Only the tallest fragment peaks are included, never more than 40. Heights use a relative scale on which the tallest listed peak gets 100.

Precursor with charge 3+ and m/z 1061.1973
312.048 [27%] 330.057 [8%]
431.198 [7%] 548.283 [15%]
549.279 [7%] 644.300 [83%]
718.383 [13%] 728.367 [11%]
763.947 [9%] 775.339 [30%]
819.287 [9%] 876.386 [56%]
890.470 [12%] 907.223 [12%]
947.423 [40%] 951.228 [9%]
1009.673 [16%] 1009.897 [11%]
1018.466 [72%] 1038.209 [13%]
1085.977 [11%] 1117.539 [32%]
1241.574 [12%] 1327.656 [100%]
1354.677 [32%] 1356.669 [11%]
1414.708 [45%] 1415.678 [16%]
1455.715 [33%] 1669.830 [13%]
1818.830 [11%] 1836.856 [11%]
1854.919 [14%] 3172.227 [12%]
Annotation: y5 at 644.30, y6 +M at 775.34, y7 +T at 876.39, y8 +A at 947.42, y9 +A at 1018.47, y10 +V at 1117.54, y12 +PI at 1327.66, y13 +S at 1414.71, y16 +PSA at 1669.83, b4 at 548.28, b6 +GL at 718.38, b8 +TA at 890.47, b11 +M(+15.99)GF at 1241.57, b12 +L at 1354.68, b13 +T at 1455.72, b13++ at 728.37, b18 at 1854.92
Putative peptide: RLYDGLTAM(+15.99)GFLTGPSASPIVAATMPDQER
Confidence: 99%
Modifications: oxidation on M9
Elemental formula: C138H221N37O45S2
Calculated mass: 3180.5584 Da
Mass error: +3.7 ppm
Bond coverage: 15 of 29
Organism: Caulobacter vibrioides

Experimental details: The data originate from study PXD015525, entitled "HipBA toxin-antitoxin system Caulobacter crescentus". Sample origin: Caulobacter vibrioides NA1000. Recorded for this sample: strain: NA1000; material: cells; genotype: wild type; time: exponential phase; medium: PYE; extract: SCX fraction, IMAC phosphopeptide enrichment. Digested with trypsin. Which instrument and fragmentation? Q Exactive and HCD.